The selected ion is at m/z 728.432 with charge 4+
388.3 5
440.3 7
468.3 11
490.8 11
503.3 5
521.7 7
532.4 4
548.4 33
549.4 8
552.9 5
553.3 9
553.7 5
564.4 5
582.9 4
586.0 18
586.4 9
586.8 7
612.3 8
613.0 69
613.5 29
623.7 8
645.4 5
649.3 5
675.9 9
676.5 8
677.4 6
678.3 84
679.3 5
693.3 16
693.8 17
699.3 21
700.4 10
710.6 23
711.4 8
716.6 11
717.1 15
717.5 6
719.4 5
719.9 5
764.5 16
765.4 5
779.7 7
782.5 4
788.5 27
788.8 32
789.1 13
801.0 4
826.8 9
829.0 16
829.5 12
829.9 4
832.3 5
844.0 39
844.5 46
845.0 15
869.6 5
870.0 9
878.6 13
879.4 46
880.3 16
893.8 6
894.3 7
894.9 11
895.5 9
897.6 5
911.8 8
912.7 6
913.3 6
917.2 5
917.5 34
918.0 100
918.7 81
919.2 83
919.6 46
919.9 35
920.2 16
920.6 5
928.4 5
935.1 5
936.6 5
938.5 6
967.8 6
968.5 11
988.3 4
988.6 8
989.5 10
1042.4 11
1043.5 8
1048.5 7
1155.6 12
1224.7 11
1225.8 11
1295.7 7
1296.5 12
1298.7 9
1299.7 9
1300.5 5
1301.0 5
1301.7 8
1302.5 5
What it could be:
* [TMTpro]-ESGADDYIVK[TMTpro]PFK[TMTpro]PK[TMTpro] (confidence 99%)
Mods: a TMTpro tag on the N-terminus, a TMTpro tag on K10, a TMTpro tag on K13 and a TMTpro tag on K15; Formula: C110[13C]28H220N22[15N]8O36; Matched intensity: 33%; Bonds covered: 10 of 14; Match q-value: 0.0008; Stretches of unproven order: S2-A4, P11-F12, P14-K15
Annotation:
- y2, 548.4
- y3(2+), 490.8
- y5, 1224.7
- y5(2+), 613.0
- y6(2+), 829.0
- y7(2+), 878.6
- y7(3+), 586.4
- y8(2+), 935.1
- y9(3+), 678.3
- y10(3+), 716.6
- y14(3+), 826.8
- b4, 649.3
- b5, 764.5
- b6, 879.4
- b7, 1042.4
- b8, 1155.6
- b10(2+), 844.5
- b13(3+), 788.8
- b2-18, 503.3
- y2 iso1, 549.4
- b5 iso1, 765.4
- b6 iso1, 880.3
- b7 iso1, 1043.5
- y5 iso1, 1225.8

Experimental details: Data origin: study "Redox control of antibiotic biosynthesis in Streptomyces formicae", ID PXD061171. This one is from Streptomyces formicae. Sample details: material: whole-cell biomass; medium: SFM agar; time: 5 days growth. The protease here was trypsin. Instrument and fragmentation method: Orbitrap Eclipse, CID. Fragment masses are of low resolution, good to about 0.5 m/z.